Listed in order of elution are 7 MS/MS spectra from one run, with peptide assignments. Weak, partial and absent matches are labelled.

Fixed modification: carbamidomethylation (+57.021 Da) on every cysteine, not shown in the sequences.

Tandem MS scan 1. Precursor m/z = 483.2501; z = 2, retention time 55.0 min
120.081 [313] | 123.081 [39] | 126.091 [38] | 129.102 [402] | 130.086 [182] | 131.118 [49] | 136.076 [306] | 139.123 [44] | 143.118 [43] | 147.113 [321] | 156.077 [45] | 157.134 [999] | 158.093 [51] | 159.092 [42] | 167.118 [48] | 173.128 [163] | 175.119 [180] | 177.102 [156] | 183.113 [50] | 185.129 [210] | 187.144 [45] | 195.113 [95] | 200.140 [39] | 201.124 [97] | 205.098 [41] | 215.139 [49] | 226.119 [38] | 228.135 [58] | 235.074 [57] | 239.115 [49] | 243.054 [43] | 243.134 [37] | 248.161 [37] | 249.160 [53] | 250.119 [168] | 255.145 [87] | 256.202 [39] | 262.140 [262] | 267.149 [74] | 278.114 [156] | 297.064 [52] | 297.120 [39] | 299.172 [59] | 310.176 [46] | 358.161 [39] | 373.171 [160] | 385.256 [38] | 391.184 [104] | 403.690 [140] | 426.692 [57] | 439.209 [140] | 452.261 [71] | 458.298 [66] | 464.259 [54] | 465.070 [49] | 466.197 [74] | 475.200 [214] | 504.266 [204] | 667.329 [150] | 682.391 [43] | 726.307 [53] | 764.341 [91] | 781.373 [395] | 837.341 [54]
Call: ALNYLEDK
Confidence in the match: confident, 99%
Modifications: none; Error: -0.9 ppm; Stretches of unproven order: A1-L2
Fragment annotation: y1 (147.113), y2 (262.140), y3 (391.184), y4 (504.266), y5 (667.329), y6 (781.373), b2 (185.129), b3 (299.172), y1-H2O (129.102), y1-NH3 (130.086), y3-H2O (373.171), y6-NH3 (764.341), b2-H2O (167.118), a2 (157.134), internal-LN-CO (200.140), internal-LE-CO (215.139), internal-LN (228.135), internal-LE (243.134), internal-NY-CO (250.119), internal-NY (278.114), internal-LED (358.161), immonium Y (136.076)

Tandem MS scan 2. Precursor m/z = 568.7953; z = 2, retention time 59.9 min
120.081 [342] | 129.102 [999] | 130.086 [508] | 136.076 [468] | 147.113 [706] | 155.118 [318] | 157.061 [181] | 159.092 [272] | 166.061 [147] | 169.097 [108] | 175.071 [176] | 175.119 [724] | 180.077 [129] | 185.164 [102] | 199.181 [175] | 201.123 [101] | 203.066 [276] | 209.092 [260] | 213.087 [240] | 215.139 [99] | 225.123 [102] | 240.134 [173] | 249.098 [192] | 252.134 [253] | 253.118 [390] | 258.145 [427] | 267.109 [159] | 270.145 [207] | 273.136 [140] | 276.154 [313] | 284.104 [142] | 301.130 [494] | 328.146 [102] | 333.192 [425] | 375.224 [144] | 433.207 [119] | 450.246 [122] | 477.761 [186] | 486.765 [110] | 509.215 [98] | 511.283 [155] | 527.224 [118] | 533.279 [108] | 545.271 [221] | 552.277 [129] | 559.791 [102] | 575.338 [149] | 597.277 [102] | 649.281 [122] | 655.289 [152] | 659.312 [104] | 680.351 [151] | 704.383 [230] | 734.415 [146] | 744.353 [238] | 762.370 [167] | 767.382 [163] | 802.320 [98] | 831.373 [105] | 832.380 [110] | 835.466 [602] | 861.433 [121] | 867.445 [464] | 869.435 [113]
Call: [Delta:H(2)C(2)]-DKYESLVEK
Confidence in the match: probable, 90%
Modifications: an acetaldehyde adduct on the N-terminus; Error: -0.1 ppm; Stretches of unproven order: D1-K2
Fragment annotation: y1 (147.113), y2 (276.154), y3 (375.224), y5 (575.338), y6 (704.383), y7 (867.445), b2 (270.145), b3 (433.207), b5 (649.281), b6 (762.370), b7 (861.433), y1-H2O (129.102), y1-NH3 (130.086), y2-H2O (258.145), b2-H2O (252.134), b2-NH3 (253.118), b6-H2O (744.353), prec-H2O++ (559.791), immonium Y (136.076)

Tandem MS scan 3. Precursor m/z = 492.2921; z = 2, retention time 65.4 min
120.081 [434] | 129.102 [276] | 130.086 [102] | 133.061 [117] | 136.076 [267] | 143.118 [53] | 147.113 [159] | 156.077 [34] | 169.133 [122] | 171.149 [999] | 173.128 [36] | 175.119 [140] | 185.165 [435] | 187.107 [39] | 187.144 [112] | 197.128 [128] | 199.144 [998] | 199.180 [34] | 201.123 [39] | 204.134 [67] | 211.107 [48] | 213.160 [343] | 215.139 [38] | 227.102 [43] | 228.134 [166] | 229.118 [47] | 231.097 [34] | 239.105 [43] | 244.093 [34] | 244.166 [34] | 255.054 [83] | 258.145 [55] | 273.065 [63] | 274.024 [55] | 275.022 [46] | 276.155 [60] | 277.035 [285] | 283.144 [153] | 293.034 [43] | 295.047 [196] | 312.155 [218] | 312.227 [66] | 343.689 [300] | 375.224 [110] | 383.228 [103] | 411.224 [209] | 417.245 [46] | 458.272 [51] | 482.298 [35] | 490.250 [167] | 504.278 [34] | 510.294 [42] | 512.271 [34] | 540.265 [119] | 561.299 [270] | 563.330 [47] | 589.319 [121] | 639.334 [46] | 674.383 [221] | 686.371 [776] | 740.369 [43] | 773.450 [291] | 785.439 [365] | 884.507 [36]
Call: VVVPVDVEK
Confidence in the match: confident, 99%
Modifications: none; Error: -0.3 ppm; Stretches of unproven order: none
Fragment annotation: y1 (147.113), y2 (276.155), y3 (375.224), y4 (490.250), y5 (589.319), y6 (686.371), y6++ (343.689), y7 (785.439), y8 (884.507), b2 (199.144), y1-H2O (129.102), y1-NH3 (130.086), y2-H2O (258.145), a2 (171.149), internal-VP-CO (169.133), internal-VP (197.128), internal-VE-CO (201.123), internal-VE-H2O (211.107), internal-VE (229.118), internal-PVD (312.155), internal-VPVD (411.224), internal-PVDVE (540.265)

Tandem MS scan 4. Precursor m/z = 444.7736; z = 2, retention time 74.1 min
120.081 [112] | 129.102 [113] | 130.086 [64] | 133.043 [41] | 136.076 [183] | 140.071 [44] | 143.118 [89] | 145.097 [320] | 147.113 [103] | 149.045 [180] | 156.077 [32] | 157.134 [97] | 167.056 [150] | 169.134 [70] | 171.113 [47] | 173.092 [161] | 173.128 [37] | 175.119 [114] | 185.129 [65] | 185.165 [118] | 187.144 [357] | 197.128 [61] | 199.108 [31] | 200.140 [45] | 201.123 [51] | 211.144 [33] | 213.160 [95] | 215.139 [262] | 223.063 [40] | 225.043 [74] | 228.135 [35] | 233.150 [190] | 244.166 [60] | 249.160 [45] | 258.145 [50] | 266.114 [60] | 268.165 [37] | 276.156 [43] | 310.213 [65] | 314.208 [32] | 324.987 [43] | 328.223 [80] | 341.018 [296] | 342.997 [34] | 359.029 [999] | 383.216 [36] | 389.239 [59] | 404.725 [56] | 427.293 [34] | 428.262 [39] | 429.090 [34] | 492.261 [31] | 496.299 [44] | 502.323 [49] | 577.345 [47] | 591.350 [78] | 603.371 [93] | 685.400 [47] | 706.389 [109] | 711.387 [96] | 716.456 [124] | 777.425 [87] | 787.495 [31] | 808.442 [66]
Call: TALTLLEK
Confidence in the match: confident, 99%
Modifications: none; Error: -0.2 ppm; Stretches of unproven order: none
Fragment annotation: y1 (147.113), y2 (276.156), y3 (389.239), y4 (502.323), y5 (603.371), y6 (716.456), y7 (787.495), b2 (173.092), y1-H2O (129.102), y1-NH3 (130.086), y2-H2O (258.145), b3-H2O (268.165), a2 (145.097)

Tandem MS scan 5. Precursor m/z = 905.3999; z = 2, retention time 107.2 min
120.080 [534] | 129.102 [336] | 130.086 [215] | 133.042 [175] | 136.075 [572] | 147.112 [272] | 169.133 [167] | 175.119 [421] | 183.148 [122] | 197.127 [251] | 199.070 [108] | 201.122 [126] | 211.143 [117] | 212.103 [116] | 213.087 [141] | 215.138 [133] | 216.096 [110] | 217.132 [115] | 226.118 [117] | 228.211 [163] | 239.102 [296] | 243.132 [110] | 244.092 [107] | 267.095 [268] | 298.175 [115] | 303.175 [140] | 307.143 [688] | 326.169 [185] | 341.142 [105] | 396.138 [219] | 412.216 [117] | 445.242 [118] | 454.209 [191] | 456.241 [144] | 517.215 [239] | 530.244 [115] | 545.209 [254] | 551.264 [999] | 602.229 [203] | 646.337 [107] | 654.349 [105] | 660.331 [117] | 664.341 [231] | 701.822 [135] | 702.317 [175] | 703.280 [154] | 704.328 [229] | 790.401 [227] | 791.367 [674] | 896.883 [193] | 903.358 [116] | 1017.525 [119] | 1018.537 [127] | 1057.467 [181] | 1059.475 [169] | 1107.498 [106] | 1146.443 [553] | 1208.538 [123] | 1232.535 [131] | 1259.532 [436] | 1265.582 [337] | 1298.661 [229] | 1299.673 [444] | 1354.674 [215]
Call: YN[Ammonia-loss]FHGTAEQDLPFCK
Confidence in the match: likely, 70%
Fragment annotation: y1 (147.112), y2 (307.143), y3 (454.209), y4 (551.264), y5 (664.341), y9 (1107.498), y10 (1208.538), y11 (1265.582), y12++ (701.822), b4 (545.209), b5 (602.229), b6 (703.280), b8 (903.358), b10 (1146.443), b11 (1259.532), y1-H2O (129.102), y1-NH3 (130.086), a4 (517.215), prec-NH3++ (896.883), internal-LP-CO (183.148), internal-LP (211.143), internal-QD-CO (216.096), internal-QD (244.092), internal-DLP (326.169), immonium F (120.080), immonium C(cam) (133.042), immonium Y (136.075), y12++ isotope (702.317)

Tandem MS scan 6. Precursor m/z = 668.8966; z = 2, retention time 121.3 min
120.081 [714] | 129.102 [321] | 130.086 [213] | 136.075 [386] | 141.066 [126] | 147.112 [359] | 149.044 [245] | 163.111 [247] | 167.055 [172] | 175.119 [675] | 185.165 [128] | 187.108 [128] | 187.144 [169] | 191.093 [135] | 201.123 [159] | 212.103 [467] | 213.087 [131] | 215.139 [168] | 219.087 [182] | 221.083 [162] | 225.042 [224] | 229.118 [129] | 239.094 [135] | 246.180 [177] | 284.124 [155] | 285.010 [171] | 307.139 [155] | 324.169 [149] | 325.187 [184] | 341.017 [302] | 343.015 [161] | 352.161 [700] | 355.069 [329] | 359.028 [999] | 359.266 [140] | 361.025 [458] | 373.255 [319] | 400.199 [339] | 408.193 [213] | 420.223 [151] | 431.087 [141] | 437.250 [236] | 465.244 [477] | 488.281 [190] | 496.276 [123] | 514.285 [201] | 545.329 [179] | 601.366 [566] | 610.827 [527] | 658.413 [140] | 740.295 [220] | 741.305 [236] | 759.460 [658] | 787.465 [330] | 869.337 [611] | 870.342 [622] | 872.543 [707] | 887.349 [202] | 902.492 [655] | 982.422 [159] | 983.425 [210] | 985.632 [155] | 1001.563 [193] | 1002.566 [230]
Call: [Delta:H(2)C(2)]-GGPNIITLADIVK
Confidence in the match: probable, 90%
Modifications: an acetaldehyde adduct on the N-terminus; Error: +1.8 ppm; Stretches of unproven order: G1-G2, P3-N4, A9-D10
Fragment annotation: y1 (147.112), y2 (246.180), y3 (359.266), y5 (545.329), y6 (658.413), y7 (759.460), y8 (872.543), y9 (985.632), b2 (141.066), b4 (352.161), b5 (465.244), y1-H2O (129.102), y1-NH3 (130.086), a4 (324.169), a5 (437.250), internal-PNI (325.187)

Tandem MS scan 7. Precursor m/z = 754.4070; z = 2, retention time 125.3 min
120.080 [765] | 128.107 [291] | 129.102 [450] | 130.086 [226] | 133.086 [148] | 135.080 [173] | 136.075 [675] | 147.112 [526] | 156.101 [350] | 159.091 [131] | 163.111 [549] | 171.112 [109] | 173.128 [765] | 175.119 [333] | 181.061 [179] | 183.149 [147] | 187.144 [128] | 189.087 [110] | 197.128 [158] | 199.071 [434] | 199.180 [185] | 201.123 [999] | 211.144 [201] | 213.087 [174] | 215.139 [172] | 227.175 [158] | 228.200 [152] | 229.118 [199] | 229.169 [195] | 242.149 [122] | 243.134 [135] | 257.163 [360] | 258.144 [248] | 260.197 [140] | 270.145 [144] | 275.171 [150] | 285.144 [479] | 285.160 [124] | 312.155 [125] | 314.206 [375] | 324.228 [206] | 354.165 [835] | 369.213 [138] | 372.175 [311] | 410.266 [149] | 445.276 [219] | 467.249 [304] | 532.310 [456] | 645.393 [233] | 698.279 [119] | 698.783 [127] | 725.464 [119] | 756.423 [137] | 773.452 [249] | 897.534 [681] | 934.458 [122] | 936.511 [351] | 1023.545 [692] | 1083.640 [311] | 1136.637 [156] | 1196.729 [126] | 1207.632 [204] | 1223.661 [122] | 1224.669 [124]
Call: [Acetyl]-LESLSYQLSGLQK
Confidence in the match: probable, 90%
Modifications: acetylation on the N-terminus; Error: +4.3 ppm; Stretches of unproven order: G10-L11
Fragment annotation: y1 (147.112), y2 (275.171), y4 (445.276), y5 (532.310), y6 (645.393), y7 (773.452), y8 (936.511), y9 (1023.545), y10 (1136.637), y11 (1223.661), b1 (156.101), b2 (285.144), b3 (372.175), y1-H2O (129.102), y1-NH3 (130.086), y2-NH3 (258.144), y7-NH3 (756.423), b3-H2O (354.165), b4-H2O (467.249), a1 (128.107), immonium Y (136.075), y11 isotope (1224.669)

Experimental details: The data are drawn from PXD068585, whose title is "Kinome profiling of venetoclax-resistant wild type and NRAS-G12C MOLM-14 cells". The biological source of the sample is Homo sapiens. The sample: strain: MOLM-14; material: cells; genotype: NRAS G12C; extract: multiplexed kinase inhibitor bead enrichment. Protease used: trypsin. Spectra from Q Exactive HF, fragmentation method HCD.